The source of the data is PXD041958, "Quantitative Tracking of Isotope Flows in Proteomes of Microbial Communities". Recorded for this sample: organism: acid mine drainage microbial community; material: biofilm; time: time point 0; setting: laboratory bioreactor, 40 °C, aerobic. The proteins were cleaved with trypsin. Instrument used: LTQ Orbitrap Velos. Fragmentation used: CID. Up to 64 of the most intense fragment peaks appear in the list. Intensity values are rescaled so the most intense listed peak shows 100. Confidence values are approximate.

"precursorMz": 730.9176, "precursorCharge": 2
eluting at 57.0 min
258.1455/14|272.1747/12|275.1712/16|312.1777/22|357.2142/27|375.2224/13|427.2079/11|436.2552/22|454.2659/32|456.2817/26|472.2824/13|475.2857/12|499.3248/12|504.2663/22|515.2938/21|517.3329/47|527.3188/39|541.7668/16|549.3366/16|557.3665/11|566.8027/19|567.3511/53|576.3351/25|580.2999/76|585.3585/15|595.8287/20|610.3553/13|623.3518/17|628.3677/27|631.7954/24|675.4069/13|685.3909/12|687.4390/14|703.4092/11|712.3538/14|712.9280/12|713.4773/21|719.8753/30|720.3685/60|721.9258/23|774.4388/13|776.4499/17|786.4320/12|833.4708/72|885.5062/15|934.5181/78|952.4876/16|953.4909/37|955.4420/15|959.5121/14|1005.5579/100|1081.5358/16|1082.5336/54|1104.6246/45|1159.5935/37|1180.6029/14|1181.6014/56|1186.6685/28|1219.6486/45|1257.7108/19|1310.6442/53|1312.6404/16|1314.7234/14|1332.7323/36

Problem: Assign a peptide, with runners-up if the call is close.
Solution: KLDVATGTVTTVAGK - secure, 99%

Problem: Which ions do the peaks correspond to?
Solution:
1005.5579	y11
934.5181	y10
833.4708	y9
1219.6486	y13
1104.6246	y12
527.3188	b5
1332.7323	y14
1186.6685	b12
628.3677	b6
357.2142	b3
456.2817	b4
576.3351	y6
1257.7108	b13
776.4499	y8
275.1712	y3
885.5062	b9
258.1455	y3-NH3
1314.7234	b14
610.3553	b6-H2O
675.4069	y7
499.3248	a5
786.4320	b8
475.2857	y5
685.3909	b7

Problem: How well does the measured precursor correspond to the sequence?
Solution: Using the theoretical m/z of 730.9196, one obtains an error of -2.7 ppm.